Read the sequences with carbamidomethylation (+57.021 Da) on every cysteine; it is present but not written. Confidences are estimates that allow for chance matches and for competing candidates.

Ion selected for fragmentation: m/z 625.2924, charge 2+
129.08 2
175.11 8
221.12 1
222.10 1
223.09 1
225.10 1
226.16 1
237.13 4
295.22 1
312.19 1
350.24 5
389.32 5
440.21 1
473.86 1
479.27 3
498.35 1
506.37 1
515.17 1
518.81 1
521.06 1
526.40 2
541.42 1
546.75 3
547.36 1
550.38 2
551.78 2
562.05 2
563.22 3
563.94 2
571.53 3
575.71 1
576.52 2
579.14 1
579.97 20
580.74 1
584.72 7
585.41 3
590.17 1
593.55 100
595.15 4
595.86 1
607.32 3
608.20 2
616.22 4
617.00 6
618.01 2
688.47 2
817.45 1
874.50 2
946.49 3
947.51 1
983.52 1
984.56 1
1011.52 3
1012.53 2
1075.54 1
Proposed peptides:
1) M[Oxidation]REEFTQHR (highly likely)
Modifications: oxidation on M1
Calculated monoisotopic mass: 1248.5670 Da
Precursor error: +2.6 ppm
Matched intensity: 8%
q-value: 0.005
Species: Trypanosoma brucei
Order taken from the database: E3-H8
Fragment ions:
mz,ion
175.11,y1
946.49,y7
551.78,y8(2+)
616.22,parent-H2O(2+)
947.51,y7 isotope

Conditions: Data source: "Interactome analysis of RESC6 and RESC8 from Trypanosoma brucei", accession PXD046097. The sample originates from Trypanosoma brucei. Recorded for this sample: strain: procyclic form 29-13; material: mitochondrial extract; extract: streptavidin pulldown of biotinylated proteins; genotype: RESC6-TurboID, RESC14 RNAi. The digestion used trypsin. Instrument: Orbitrap Fusion Lumos (fragmentation by HCD). Fragment m/z values are accurate only to about 0.5.